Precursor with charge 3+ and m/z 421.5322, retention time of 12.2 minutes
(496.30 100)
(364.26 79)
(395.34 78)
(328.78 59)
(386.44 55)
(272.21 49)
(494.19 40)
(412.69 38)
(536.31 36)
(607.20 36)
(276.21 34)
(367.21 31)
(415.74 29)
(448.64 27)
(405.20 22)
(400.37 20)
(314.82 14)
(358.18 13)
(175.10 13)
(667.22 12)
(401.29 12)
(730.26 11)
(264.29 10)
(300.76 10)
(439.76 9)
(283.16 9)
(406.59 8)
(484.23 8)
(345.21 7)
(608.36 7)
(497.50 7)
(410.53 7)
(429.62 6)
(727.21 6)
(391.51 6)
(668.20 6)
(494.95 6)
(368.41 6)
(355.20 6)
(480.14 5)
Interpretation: [+229.1629]-HC[+57.0215]EAMETR
ID confidence: 99%
Next best: nothing close
Monoisotopic mass: 1261.5746 Da; Intensity explained: 49%; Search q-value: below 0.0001; Species: Mus musculus; Residues whose order the peaks leave open: none
Fragment assignments: y1 (175.10), y2 (276.21), y3 (405.20), y4 (536.31), y5 (607.20), y7++ (448.64), b1 (367.21), b2++ (264.29), b3++ (328.78), b4 (727.21), b4++ (364.26), b5++ (429.62), b6++ (494.19), y7-H2O++ (439.76), b4-H2O++ (355.20), precursor-H2O+++ (415.74), b1 iso1 (368.41), y5 iso1 (608.36)

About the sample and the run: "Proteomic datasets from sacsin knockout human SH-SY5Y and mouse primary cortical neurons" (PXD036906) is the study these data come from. The sample material stems from Mus musculus. Proteins were cut into peptides with trypsin. Dissociation method: CID. Fragments were measured at unit resolution, so match them within 0.5 m/z.